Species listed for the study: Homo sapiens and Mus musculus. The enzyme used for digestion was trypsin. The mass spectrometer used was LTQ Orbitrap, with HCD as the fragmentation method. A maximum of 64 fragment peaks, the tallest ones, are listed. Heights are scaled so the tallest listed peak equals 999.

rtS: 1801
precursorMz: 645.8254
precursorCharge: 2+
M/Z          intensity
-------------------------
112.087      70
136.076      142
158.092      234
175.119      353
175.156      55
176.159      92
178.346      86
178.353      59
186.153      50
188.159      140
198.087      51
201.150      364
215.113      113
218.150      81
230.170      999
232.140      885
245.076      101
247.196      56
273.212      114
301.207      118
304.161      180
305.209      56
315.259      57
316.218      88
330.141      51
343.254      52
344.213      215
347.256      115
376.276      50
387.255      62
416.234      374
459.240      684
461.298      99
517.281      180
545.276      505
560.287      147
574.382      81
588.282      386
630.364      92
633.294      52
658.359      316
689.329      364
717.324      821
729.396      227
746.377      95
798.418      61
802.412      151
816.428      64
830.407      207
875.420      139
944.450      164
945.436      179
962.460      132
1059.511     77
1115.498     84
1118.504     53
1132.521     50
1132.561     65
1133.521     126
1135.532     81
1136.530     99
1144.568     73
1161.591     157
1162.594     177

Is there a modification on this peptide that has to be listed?
Yes, the peptide has a TMT 6/10/11-plex tag on the N-terminus.

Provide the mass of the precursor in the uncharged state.
Taking the proton mass 1.00728 off the m/z and then multiplying by 2 gives 1289.636 Da.

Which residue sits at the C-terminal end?
It is arginine (R).

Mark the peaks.
112.087 immonium R-17; 158.092 y1-17; 175.119 y1; 215.113 y2-17; 230.170 intact tag; 232.140 y2; 273.212 a1; 301.207 b1; 330.141 y3-17; 416.234 b2; 517.281 a3; 545.276 b3; 630.364 a4; 633.294 y6; 658.359 b4; 729.396 b5; 746.377 y7; 798.418 b6-18; 816.428 b6; 875.420 y8; 1059.511 b8

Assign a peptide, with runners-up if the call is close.
[TMT6plex]-ADELASQDGR (99%)

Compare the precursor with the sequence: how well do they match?
m/z calculated: 645.8280. Resulting error: -4.0 ppm.

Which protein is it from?
Serine/threonine-protein phosphatase 2A 56 kDa regulatory subunit gamma isoform (PPP2R5C, Q13362, Homo sapiens), residues 515 to 524.

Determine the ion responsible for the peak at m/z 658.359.
m/z 658.359 is assigned as b4, that is, the first 4 residues (ADEL), charge 1+.